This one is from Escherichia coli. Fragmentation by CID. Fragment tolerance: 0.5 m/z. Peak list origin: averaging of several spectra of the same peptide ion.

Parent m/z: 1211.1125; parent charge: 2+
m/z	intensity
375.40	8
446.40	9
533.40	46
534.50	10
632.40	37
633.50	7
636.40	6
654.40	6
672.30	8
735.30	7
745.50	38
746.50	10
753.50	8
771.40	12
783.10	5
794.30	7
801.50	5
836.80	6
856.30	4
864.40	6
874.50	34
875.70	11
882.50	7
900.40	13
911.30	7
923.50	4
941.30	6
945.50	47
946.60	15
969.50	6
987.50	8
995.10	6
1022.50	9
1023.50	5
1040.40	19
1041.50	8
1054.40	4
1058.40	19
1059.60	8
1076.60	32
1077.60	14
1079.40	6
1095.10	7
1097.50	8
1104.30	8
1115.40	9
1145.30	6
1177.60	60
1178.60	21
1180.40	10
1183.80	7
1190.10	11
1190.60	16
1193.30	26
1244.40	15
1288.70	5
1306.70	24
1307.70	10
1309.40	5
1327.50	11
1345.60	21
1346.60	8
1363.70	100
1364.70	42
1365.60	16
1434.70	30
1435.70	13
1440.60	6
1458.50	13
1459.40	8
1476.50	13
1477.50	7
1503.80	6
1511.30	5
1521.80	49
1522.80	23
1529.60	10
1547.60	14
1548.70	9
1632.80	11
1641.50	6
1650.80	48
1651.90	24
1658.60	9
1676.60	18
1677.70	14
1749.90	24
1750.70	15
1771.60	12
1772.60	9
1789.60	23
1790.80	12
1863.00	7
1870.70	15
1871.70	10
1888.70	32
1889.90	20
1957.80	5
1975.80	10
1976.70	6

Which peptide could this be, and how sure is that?
VDVGSTLVESAGETMAEIVSAVTR [secure]

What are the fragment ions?
446.40 y4 | 533.40 y5 | 534.50 y5 M+1 | 632.40 y6 | 633.50 y6 M+1 | 654.40 b7-H2O | 672.30 b7 | 745.50 y7 | 746.50 y7 M+1 | 753.50 b8-H2O | 771.40 b8 | 874.50 y8 | 882.50 b9-H2O | 900.40 b9 | 945.50 y9 | 946.60 y9 M+1 | 969.50 b10-H2O | 987.50 b10 | 1058.40 b11 | 1076.60 y10 | 1077.60 y10 M+1 | 1095.10 y22-H2O++ | 1097.50 b12-H2O | 1104.30 y22++ | 1177.60 y11 | 1178.60 y11 M+1 | 1288.70 y12-H2O | 1306.70 y12 | 1307.70 y12 M+1 | 1345.60 b14 | 1346.60 b14 M+1 | 1363.70 y13 | 1364.70 y13 M+1 | 1434.70 y14 | 1435.70 y14 M+1 | 1503.80 y15-H2O | 1521.80 y15 | 1522.80 y15 M+1 | 1547.60 b16 | 1548.70 b16 M+1 | 1632.80 y16-H2O | 1650.80 y16 | 1651.90 y16 M+1 | 1749.90 y17 | 1863.00 y18 | 1957.80 b20-H2O

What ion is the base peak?
The ion at m/z 1363.70 is y13, corresponding to the last 13 residues (GETMAEIVSAVTR), charge 1+.

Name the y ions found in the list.
y4, y5, y6, y7, y8, y9, y10, y11, y12, y13, y14, y15, y16, y17, y18 and y22.

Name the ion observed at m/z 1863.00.
That peak, m/z 1863.00, is y18: the last 18 residues (LVESAGETMAEIVSAVTR), charge 1+.